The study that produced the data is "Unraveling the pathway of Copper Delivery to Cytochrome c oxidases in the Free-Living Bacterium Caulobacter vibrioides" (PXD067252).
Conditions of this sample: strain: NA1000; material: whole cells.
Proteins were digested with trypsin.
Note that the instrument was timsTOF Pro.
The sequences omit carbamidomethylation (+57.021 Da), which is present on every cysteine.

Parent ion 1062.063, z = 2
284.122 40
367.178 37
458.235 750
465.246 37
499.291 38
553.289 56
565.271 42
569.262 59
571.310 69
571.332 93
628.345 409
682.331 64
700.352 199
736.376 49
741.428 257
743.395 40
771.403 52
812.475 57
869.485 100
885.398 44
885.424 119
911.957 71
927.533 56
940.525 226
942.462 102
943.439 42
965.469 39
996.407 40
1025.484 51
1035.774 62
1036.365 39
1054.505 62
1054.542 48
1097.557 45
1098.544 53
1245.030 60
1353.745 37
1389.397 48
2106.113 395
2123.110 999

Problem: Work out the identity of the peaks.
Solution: y4 458.235; y6 628.345; y7 741.428; y8 812.475; y9 869.485; y10 940.525; b6 571.310; b7 700.352; b8 771.403; b9 885.424; b10 942.462; y20-NH3^2 911.957; b6-H2O 553.289; b7-H2O 682.331; a8 743.395; precursor 2123.110

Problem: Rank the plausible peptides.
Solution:
1) LVADATEANGGAIAGALGLPADR [0.99]

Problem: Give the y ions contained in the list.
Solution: y4, y6, y7, y8, y9 and y10.

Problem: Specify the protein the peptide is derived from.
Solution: Translocation and assembly module TamB C-terminal domain-containing protein (CCNA_01676, A0A0H3C8I6), residues 203 to 225.